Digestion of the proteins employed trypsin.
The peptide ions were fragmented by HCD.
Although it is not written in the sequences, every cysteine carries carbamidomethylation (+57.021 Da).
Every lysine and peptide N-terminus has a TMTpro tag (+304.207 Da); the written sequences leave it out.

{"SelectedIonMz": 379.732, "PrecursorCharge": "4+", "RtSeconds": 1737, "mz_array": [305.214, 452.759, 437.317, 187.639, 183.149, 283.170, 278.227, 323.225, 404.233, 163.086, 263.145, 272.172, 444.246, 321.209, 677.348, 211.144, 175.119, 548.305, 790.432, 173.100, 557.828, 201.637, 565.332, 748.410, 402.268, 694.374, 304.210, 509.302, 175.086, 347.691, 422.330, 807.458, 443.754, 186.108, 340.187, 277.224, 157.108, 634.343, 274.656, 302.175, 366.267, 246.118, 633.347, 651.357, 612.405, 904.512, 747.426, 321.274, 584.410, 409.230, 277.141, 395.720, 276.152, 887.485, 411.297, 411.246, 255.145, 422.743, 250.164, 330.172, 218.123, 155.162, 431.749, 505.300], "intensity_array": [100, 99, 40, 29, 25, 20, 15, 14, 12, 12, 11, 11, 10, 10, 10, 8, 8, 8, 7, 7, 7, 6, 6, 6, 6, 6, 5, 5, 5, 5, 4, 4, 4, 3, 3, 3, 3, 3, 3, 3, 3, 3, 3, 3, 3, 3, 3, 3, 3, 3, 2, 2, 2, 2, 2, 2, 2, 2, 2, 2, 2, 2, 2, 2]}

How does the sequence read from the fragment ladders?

Precursor m/z 379.732, charge 4+, neutral mass 1514.899 Da.

y ladder, read from the C-terminal end, beginning with water plus a proton (19.018):
y1 175.119: +156.101 = R
y2 272.172: +97.053 = P
y4 565.332: +293.160 = possibly H + R
y5 694.374: +129.042 = E
y6 807.458: +113.084 = L/I
y7 904.512: +97.054 = P
Beyond the last y ion, up to the whole peptide (MH+): 611.39 = a stretch of undetermined residues

For the b series, read from the N-terminus and start from a proton (1.007):
b1 402.268: +401.261 = P with the terminal +304.21
b3 612.405: +210.137 = possibly L/I + P

Combined: P{210.137}PLE{293.160}PR. These steps give only the mass of each gap. I and L are not distinguished.

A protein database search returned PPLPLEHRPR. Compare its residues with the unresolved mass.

The gap of 210.137 is PL, calculated 210.137.
The gap of 293.160 is HR, calculated 293.160.
Peptide mass: 1514.901 Da (calculated).

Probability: 99%
Labelled peaks: 175.12 y1 +R; 272.17 y2 +P; 565.33 y4 +HR; 283.17 y4^2; 694.37 y5 +E; 347.69 y5^2; 807.46 y6 +L; 404.23 y6^2; 904.51 y7 +P; 452.76 y7^2; 302.18 y7^3; 509.30 y8^2 +L; 557.83 y9^2 +P; 402.27 b1 +P; 612.41 b3 +PL; 157.11 y1-H2O; 255.15 y2-NH3; 411.25 y3-NH3; 548.31 y4-NH3; 274.66 y4-NH3^2; 677.35 y5-NH3; 790.43 y6-NH3; 395.72 y6-NH3^2; 887.49 y7-NH3; 443.75 y7-H2O^2; 444.25 y7-NH3^2; 584.41 a3; 183.15 internal PL-CO; 211.14 internal PL; 340.19 internal PLE; 633.35 internal PLEHR; 305.21 whole tag